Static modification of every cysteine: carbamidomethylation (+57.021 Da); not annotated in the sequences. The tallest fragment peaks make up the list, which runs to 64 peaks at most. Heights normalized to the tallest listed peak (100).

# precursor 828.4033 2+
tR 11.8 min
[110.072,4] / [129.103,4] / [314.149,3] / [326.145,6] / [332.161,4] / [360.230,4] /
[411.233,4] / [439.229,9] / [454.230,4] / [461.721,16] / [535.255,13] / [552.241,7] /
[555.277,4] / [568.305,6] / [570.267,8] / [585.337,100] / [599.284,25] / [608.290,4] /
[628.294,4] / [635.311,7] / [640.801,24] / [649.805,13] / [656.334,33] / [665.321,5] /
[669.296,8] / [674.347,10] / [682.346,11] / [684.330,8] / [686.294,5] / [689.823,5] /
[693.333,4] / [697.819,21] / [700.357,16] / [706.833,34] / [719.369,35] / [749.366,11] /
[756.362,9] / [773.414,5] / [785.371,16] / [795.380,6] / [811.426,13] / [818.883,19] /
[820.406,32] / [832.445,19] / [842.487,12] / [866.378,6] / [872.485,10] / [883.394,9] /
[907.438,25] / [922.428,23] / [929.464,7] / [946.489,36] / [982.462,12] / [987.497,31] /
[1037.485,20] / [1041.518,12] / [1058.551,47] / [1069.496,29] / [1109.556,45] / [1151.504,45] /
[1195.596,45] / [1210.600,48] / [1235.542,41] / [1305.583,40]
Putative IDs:
* SPFEHADVVTTTSHK (high)
Modifications: none
Calculated mass: 1654.7951 Da
Precursor error: -1.8 ppm
Intensity explained: 21%
Bond coverage: 7 of 14
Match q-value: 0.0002
Precursor neutral mass: 1654.792 Da
Peak assignments:
imm(H): 110.072
y1-H2O: 129.103
b3-H2O: 314.149
internal TSH: 326.145
b3: 332.161
y6-H2O: 656.334
b6: 669.296
y6: 674.347
y7: 773.414
y8: 872.485
b8: 883.394
b9: 982.462
y9: 987.497
y10-NH3: 1041.518
y10: 1058.551
y11: 1195.596

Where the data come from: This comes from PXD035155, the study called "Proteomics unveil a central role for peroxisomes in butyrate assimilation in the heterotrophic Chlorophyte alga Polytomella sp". Sampled organism(s): Polytomella sp. SAG 198.80. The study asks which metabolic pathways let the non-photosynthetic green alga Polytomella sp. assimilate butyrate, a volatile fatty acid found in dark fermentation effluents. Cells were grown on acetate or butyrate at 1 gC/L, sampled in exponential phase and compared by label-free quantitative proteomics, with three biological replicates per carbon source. Sample details: strain: SAG 198.80; material: cells; medium: HBP medium with butyrate (1 gC/L); time: exponential growth phase. Enzyme: trypsin. The mass spectrometer used for acquisition was Q Exactive HF.